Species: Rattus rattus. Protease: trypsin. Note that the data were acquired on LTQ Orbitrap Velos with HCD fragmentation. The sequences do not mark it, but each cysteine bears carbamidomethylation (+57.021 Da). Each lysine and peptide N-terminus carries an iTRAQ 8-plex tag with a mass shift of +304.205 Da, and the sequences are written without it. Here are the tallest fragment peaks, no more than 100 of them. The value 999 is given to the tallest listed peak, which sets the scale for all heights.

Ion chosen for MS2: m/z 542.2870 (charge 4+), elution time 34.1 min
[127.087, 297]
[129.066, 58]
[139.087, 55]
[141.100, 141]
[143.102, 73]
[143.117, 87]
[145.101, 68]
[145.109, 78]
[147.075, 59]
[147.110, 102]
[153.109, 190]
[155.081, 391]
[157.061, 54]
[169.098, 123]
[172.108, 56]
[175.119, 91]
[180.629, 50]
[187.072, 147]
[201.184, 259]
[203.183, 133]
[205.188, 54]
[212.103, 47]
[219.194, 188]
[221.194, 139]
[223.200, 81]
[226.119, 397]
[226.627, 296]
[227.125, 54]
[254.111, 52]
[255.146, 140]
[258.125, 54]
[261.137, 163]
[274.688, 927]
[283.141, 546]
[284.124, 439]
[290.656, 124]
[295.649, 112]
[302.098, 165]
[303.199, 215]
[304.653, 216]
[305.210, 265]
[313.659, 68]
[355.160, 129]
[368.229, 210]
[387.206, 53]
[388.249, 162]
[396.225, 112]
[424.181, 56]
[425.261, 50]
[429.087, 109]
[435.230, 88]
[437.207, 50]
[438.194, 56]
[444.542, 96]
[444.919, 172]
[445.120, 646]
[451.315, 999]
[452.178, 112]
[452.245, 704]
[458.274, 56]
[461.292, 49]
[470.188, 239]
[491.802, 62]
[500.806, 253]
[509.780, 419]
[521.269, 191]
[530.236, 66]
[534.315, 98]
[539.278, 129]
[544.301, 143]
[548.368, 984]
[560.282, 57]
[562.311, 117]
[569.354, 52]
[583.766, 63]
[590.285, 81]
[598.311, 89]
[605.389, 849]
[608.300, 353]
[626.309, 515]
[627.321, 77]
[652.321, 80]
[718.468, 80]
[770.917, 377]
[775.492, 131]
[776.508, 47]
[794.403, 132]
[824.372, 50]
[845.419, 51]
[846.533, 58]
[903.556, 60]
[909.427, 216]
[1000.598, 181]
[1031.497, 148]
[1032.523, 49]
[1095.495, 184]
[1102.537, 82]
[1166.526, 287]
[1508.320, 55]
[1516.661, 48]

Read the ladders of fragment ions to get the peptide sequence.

From precursor m/z 542.2870 and charge 4+, the neutral mass comes to 2165.119 Da.

Reading the y ions from the C-terminus, with water plus a proton (19.018) as the start:
y1 451.315: +432.297 = K(+304.21)
y2 548.368: +97.053 = P
y3 605.389: +57.021 = G
y4 718.468: +113.079 = L/I
y5 775.492: +57.024 = G
y6 846.533: +71.041 = A
y7 903.556: +57.023 = G
y8 1000.598: +97.042 = P
Between the last y ion and the whole peptide (MH+): 1165.53 = residues not identified by this step

b ions: N-terminus first, starting mass one proton (1.007):
b1 452.245: +451.238 = M(+15.99) with the terminal +304.21
b2 539.278: +87.033 = S
b3 626.309: +87.031 = S
b5 794.403: +168.094 = possibly A + P (order not shown)
b6 909.427: +115.024 = D
b? 1095.495: +186.068 = possibly W, or A + D, or E + G (order not shown)
b? 1166.526: +71.031 = A

Together the steps give M[+15.9949]SS(168.094 Da)D(186.068 Da)APGAGLGPK, with each open stretch written as its mass. Leu and Ile weigh the same, so both are written L.

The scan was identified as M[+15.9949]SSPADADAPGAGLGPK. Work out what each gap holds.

Gap 168.094 -> PA (168.090)
Gap 186.068 -> AD (186.064)
Whole peptide: calculated 2165.125 Da, measured 2165.119.

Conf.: very strong
Ion assignments:
mz,ion
451.315,y1
548.368,y2
274.688,y2++
605.389,y3
452.245,b1
283.141,int(PGAG)
626.309,b3
284.124,int(PAD)
226.119,int(APG)
155.081,int(PG)
770.917,y14++
608.300,b3-H2O
127.087,int(PG-CO)
1166.526,b9
305.210,whole tag
500.806,y8++
470.188,int(PADAD)
909.427,b6
303.199,y3++
521.269,b2-H2O
1095.495,b8
1000.598,y8
302.098,int(DAD)
388.249,y5++
1031.497,b8-CH4SO
187.072,int(AD)
141.100,int(PA-CO)
794.403,b5
775.492,y5
355.160,int(PADA)
539.278,b2
169.098,int(PA)
562.311,b3-CH4SO
396.225,int(PGAGL)
598.311,a3
1102.537,b9-CH4SO
718.468,y4
627.321,b3 M+1
903.556,y7
129.066,int(GA)
846.533,y6
227.125,int(APG) M+1
845.419,b6-CH4SO
776.508,y5 M+1